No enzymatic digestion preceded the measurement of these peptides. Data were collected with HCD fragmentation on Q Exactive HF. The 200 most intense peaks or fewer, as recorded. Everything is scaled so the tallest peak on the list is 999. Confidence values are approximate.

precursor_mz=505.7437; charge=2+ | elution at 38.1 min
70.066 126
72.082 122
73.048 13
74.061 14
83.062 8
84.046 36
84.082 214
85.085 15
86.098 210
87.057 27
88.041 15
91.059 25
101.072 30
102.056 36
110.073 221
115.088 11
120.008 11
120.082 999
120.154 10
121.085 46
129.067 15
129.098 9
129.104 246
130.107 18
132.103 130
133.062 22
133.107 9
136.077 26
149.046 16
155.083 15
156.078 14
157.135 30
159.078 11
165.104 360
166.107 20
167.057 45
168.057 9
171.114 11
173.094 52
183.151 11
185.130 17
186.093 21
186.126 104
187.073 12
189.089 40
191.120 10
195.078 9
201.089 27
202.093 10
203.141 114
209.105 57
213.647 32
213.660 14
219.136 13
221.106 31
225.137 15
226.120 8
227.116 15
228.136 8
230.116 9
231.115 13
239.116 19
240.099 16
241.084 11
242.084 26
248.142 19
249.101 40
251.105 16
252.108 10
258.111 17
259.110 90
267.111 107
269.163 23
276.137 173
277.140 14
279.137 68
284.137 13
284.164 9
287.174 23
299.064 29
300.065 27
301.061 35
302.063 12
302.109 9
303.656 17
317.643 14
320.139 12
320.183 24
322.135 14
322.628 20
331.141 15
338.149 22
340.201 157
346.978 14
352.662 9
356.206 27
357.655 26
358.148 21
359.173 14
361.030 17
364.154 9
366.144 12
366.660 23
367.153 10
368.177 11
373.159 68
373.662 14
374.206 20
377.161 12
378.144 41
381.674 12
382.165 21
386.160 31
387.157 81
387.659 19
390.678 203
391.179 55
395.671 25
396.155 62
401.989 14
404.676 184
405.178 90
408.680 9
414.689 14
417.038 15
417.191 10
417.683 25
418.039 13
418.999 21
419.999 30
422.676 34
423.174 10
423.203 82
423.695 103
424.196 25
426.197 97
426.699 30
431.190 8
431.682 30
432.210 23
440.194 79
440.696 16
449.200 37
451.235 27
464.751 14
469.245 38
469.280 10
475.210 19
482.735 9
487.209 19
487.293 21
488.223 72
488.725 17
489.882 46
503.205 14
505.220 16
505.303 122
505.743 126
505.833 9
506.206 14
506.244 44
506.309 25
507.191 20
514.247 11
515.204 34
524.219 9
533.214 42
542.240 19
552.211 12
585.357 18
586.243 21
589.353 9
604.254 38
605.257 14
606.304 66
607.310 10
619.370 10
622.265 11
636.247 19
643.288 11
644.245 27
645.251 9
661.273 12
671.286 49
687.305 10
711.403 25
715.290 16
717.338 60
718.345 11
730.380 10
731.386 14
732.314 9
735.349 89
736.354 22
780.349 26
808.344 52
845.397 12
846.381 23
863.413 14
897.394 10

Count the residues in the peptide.
8 residues in total.

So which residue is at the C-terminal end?
Leucine or isoleucine, L/I.

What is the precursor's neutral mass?
1009.473 Da, found by subtracting 1.00728 from the m/z and multiplying the difference by 2.

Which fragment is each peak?
imm. E-H2O (84.046); imm. L/I (86.098); imm. Q (101.072); imm. E (102.056); imm. H (110.073); imm. F (120.082); imm. F iso1 (121.085); y1 (132.103); y1 iso1 (133.107); y2-H2O (185.130); y2 (203.141); HA internal (209.105); y4-H2O++ (226.120); QE-CO internal (230.116); EH-CO internal (239.116); QE-H2O internal (240.099); a2 (248.142); EH-H2O internal (249.101); QE internal (258.111); b2-NH3 (259.110); EH internal (267.111); b2 (276.137); b2 iso1 (277.140); y5++ (303.656); EHA-H2O internal (320.139); EHA internal (338.149); y3 (340.201); y6-H2O++ (359.173); y6++ (368.177); EHE-H2O internal (378.144); b6-H2O++ (395.671); EHE internal (396.155); b6++ (404.676); b6++ iso1 (405.178); y7-H2O++ (423.203); y7-NH3++ (423.695); y7-NH3++ iso1 (424.196); b7-H2O++ (431.190); b7-NH3++ (431.682); y7++ (432.210); b7++ (440.194); b7++ iso1 (440.696); y4-H2O (451.235); y4 (469.245); HEHA internal (475.210); precursor++ (505.743); precursor++ iso1 (506.244); a4 (514.247); QEHE internal (524.219); EHEH internal (533.214); b4 (542.240); y5 (606.304); y5 iso1 (607.310); a5 (643.288); b5 (671.286); y6-H2O (717.338); y6-H2O iso1 (718.345); y6 (735.349); y6 iso1 (736.354); a6 (780.349); b6 (808.344); y7-H2O (845.397); y7-NH3 (846.381); y7 (863.413)

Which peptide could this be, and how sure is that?
FQEHEHAL (very strong, 99%)